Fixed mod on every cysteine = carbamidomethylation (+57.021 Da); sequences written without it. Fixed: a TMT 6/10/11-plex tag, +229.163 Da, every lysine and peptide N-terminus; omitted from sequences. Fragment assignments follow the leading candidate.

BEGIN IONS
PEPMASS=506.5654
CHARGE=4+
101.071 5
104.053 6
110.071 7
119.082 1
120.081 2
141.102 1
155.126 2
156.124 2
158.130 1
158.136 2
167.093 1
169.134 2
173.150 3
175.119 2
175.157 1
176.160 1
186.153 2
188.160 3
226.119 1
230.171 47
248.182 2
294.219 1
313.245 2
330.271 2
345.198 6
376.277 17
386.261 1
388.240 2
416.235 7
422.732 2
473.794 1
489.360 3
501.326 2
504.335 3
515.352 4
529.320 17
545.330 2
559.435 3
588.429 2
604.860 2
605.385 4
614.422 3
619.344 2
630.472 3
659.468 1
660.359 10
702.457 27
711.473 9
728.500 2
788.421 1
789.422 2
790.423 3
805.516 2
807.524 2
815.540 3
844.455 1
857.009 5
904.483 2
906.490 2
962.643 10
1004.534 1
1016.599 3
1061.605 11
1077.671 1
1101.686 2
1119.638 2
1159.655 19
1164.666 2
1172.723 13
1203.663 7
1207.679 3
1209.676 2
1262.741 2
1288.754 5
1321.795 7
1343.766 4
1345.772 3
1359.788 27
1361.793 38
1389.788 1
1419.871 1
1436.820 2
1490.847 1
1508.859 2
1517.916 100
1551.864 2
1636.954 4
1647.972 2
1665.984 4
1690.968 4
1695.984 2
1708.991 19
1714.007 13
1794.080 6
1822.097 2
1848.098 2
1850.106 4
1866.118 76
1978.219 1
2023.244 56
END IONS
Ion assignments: {"376.277": "y1", "504.335": "y2", "605.385": "y3", "962.643": "y4", "1077.671": "y5", "604.860": "y6^2", "1321.795": "y7", "1436.820": "y8", "294.219": "b1^2", "702.457": "b2", "815.540": "b3", "473.794": "b4^2", "1061.605": "b5", "1647.972": "b8", "559.435": "a1", "2023.244": "p", "101.071": "imm(Q)", "104.053": "imm(M)", "230.171": "tag ion"}
Proposed peptides: {"KDLMDKTQK": "90%"}
Mods: only the fixed ones
Elemental formula: C78[13C]16H163N17[15N]4O24S
Protein: Probable U3 small nucleolar RNA-associated protein 11 (UTP11, Q9Y3A2)
Location: 223-231
Neutral mass: 2022.232 Da
Residues whose order the peaks leave open: none

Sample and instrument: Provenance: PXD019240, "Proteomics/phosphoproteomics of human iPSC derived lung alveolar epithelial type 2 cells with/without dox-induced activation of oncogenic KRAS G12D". Species of origin: Homo sapiens. Enzyme: trypsin. The instrument was Q Exactive HF-X. Peaks come from MaxQuant's processed lists, in which most multiply charged fragments are given as 1+.